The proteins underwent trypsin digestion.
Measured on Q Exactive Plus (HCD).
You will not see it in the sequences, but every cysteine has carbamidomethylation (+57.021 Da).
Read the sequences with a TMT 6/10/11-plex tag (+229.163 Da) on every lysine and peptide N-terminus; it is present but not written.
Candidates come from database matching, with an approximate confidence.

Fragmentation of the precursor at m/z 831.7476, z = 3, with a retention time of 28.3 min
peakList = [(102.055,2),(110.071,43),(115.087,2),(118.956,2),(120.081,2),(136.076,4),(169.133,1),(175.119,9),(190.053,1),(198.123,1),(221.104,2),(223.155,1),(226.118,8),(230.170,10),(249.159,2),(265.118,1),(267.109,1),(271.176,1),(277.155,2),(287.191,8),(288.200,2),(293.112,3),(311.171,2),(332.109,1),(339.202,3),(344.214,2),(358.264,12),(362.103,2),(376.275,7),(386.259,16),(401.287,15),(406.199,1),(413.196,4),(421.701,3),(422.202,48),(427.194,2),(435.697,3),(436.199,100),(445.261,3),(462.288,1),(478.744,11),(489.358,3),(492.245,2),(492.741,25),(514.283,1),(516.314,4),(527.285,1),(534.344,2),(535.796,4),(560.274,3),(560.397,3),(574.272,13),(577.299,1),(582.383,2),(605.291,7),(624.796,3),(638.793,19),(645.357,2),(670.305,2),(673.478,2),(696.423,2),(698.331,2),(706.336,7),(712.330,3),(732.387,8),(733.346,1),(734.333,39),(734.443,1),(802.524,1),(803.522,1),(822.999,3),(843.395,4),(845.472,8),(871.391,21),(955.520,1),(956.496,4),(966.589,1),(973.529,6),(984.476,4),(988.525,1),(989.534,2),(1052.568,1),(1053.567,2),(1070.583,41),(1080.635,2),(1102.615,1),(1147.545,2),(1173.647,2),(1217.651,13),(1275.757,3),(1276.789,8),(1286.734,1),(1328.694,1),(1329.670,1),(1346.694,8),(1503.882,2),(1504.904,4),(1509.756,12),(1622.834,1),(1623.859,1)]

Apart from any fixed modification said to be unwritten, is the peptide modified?
No modification to report.

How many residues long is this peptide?
It contains 18 residues.

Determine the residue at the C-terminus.
Arginine [R].

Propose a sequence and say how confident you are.
NTCEHIYEFPQLSEDLIR (almost certain, 99%)

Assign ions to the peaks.
imm E 102.055
imm H 110.071
imm F 120.081
imm Y 136.076
y1 175.119
int(PQ-CO) 198.123
int(PQ) 226.118
cleaved tag 230.170
int(IY-CO) 249.159
int(YE-CO) 265.118
int(EH) 267.109
y2-NH3 271.176
int(IY) 277.155
y2 288.200
int(YE) 293.112
int(SED) 332.109
int(PQL) 339.202
b1 344.214
y3 401.287
int(IYE) 406.199
b5-H2O²⁺ 427.194
b5²⁺ 436.199
b2 445.261
b6²⁺ 492.741
y4 516.314
y9-NH3²⁺ 527.285
y9²⁺ 535.796
b7²⁺ 574.272
a3 577.299
b3 605.291
b8²⁺ 638.793
y5 645.357
int(PQLSED) 670.305
a4 706.336
b9²⁺ 712.330
y6 732.387
b4 734.333
a5 843.395
y7 845.472
b5 871.391
y8-H2O 955.520
y8-NH3 956.496
y8 973.529
b6 984.476
y9-H2O 1052.568
y9 1070.583
b7 1147.545
y10 1217.651
y11-H2O 1328.694
y11-NH3 1329.670
y11 1346.694
y12 1509.756
y13 1622.834
Likely co-fragmented peptide: GVPVNYELALK [z=2] - y1 376.275, b2 386.259, y2 489.358, y3 560.397, b4 582.383, y4 673.478, b5 696.423, y5 802.524, b7 988.525, y9 1275.757